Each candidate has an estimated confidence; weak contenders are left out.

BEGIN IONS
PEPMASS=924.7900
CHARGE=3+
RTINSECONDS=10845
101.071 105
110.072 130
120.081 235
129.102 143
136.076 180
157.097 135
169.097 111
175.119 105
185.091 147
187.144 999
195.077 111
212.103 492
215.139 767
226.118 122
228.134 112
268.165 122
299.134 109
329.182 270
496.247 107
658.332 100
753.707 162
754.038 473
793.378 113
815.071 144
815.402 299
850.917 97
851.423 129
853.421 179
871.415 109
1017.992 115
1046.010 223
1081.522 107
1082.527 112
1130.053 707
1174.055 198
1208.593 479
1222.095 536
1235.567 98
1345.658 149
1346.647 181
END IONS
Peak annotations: y1 +R 175.119; y4 +SSF 496.247; y10 1208.593; y11 +H 1345.658; y14++ +VQQ 850.917; y17++ +GWF 1046.010; y18++ +A 1081.522; y19++ +P 1130.053; y21++ +PS 1222.095; y21+++ 815.071; b2 +TL 215.139; b3 +N 329.182; a2 187.144; PS-CO internal 157.097; PA internal 169.097; PS internal 185.091; NP internal 212.103; PAG internal 226.118; LN internal 228.134; NPS internal 299.134; PAGWFV internal 658.332; Imm-Q 101.071; Imm-H 110.072; Imm-F 120.081; y21+++ isotope 815.402; y14++ isotope 851.423
Interpretation: TLNPSPAGWFVQQHPELELMSSFR selected as M+1
How sure: 90%
Other possibilities: none close
Calculated monoisotopic mass: 2770.3537 Da
Backbone bonds with an ion: 10 of 23
Species: Homo sapiens

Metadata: Sample source (organism): Homo sapiens. Recorded for this sample: material: prostate tissue, FFPE radical prostatectomy; method: Super-SILAC spike-in standard, Q Exactive; extract: whole cell protein extract, FASP digest, SAX fractionation. Proteins were subjected to digestion with trypsin. Tandem mass spectra were obtained by HCD.